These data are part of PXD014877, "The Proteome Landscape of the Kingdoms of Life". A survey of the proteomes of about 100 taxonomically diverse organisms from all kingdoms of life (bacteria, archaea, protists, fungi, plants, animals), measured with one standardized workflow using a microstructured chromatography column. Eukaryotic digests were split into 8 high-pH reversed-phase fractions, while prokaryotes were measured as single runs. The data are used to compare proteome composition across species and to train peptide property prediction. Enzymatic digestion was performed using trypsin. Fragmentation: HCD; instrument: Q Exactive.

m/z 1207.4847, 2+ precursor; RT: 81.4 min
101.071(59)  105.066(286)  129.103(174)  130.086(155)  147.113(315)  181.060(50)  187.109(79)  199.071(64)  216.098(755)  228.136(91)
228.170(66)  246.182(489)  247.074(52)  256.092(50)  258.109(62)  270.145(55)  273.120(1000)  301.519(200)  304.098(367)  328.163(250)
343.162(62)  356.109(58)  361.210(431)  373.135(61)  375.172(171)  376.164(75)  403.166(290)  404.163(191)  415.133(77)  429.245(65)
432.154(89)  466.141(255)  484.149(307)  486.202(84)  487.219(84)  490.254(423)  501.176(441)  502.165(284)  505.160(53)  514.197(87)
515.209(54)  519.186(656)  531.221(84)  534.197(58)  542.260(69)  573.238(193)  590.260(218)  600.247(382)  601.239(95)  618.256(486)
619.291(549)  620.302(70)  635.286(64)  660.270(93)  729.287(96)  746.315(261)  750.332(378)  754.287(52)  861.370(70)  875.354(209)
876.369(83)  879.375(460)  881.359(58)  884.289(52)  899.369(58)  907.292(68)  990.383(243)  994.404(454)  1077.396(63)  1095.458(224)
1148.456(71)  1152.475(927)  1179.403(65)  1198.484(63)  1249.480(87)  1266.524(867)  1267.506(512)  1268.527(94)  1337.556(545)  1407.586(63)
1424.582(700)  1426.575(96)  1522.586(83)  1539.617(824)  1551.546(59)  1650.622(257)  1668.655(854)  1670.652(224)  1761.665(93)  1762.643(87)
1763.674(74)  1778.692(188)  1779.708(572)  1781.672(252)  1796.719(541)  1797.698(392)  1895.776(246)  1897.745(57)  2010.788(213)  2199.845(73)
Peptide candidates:
1. SQGMDVQEDSANGTDEMEEDVK: near certain, 99%
Mods: none
Formula: C93H148N26O45S2
Explained intensity: 77%
Bond coverage: 20 of 21
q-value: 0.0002
Protein: Pre-rRNA-processing protein TSR1 homolog (SMG6, A0A8V1ANL1)
Protein positions: 322-343
Organism: Gallus gallus
Peak labels:
101.071: Q immonium
129.103: y1-H2O
130.086: y1-NH3
147.113: y1
199.071: b2-NH3
216.098: b2
228.136: int(VQ)
228.170: y2-H2O
246.182: y2
247.074: int(MD)
256.092: b3-NH3
258.109: int(QE)
273.120: b3
304.098: int(GMD)
343.162: int(DVQ)
361.210: y3
373.135: int(QED)
376.164: a4
403.166: int(GMDV)
404.163: b4
432.154: int(QGMD)
490.254: y4
501.176: b5-H2O
502.165: b5-NH3
505.160: int(DEME)
519.186: b5
590.260: a6
600.247: b6-H2O
601.239: b6-NH3
618.256: b6
619.291: y5
660.270: y12-H2O++
729.287: b7-NH3
746.315: b7
750.332: y6
861.370: y7-H2O
875.354: b8
879.375: y7
990.383: b9
994.404: y8
1095.458: y9
1148.456: b11
1152.475: y10
1198.484: p-H2O++
1249.480: y11-NH3
1266.524: y11
1337.556: y12
1424.582: y13
1522.586: y14-NH3
1539.617: y14
1650.622: y15-H2O
1668.655: y15
1778.692: y16-H2O
1779.708: y16-NH3
1796.719: y16
1895.776: y17
2010.788: y18